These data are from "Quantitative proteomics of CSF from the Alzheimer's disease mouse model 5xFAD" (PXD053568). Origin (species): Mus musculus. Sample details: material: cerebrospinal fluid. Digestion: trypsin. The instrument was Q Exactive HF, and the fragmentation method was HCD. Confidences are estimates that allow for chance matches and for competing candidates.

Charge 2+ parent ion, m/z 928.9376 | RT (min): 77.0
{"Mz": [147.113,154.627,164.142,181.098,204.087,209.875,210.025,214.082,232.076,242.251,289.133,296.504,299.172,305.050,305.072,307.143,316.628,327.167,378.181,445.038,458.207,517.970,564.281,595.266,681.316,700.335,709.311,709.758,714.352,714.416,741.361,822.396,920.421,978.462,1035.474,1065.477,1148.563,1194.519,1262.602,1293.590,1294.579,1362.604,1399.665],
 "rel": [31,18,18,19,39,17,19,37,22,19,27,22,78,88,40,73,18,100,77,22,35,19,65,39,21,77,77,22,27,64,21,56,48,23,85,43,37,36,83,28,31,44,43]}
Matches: {"[Formyl]-ANLMHNLGGEEVSVAC[Carbamidomethyl]K": "very likely, 90%"}
Modified residues: formylation on the N-terminus and carbamidomethylation on C16; Molecular formula: C76H125N23O27S2; Explained intensity: 71%; Bond coverage: 13 of 16; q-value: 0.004; Protein's organism: Mus musculus; Precursor neutral mass: 1855.861 Da; Order not shown by the fragments: A1-N2, G9-E10, S13-V14
Fragment ions:
y1: 147.113
b2: 214.082
AC[Carbamidomethyl] internal: 232.076
y2-18: 289.133
a3: 299.172
y2: 307.143
b3: 327.167
y3: 378.181
b4: 458.207
y5: 564.281
b5: 595.266
a6: 681.316
y13^2: 700.335
b6: 709.311
b7: 822.396
p-17^2: 920.421
y9: 978.462
y10: 1035.474
b10: 1065.477
y11: 1148.563
b11: 1194.519
y12: 1262.602
b12: 1293.590
b13-18: 1362.604
y13: 1399.665